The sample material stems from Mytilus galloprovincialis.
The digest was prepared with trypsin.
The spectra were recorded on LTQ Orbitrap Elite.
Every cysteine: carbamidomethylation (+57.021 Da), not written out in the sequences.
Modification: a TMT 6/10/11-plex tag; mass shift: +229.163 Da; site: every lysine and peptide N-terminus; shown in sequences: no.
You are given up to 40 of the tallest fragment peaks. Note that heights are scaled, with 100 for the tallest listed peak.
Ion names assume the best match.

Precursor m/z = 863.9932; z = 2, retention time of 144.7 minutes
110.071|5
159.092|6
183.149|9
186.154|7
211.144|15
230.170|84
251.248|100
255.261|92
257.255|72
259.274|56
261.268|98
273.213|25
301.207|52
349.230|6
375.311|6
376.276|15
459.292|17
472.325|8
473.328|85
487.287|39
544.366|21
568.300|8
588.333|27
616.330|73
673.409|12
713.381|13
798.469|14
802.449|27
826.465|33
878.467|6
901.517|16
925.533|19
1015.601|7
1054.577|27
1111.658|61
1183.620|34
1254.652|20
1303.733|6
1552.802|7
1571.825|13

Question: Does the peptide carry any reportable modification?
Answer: No, none.

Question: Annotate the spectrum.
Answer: y1 = 376.276 | y2 = 473.328 | y3 = 544.366 | y4 = 673.409 | y5 = 802.449 | y6 = 901.517 | y8 = 1111.658 | b1 = 301.207 | b2 = 487.287 | b3 = 616.330 | b4 = 713.381 | b5 = 826.465 | b6 = 925.533 | b7 = 1054.577 | b8 = 1183.620 | b9 = 1254.652 | a1 = 273.213 | a2 = 459.292 | a3 = 588.333 | a5 = 798.469 | int. PL-CO = 183.149 | int. PL = 211.144 | int. PLVEE = 568.300 | immonium W = 159.092 | whole tag = 230.170

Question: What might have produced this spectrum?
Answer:
* AWEPLVEEAPK (almost certain)

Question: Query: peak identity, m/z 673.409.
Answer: At m/z 673.409: y4, corresponding to the last 4 residues (EAPK), charge 1+.

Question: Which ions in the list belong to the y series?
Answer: y1, y2, y3, y4, y5, y6 and y8.

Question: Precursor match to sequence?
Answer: The calculated value is m/z 863.9926, and the resulting error is +0.7 ppm.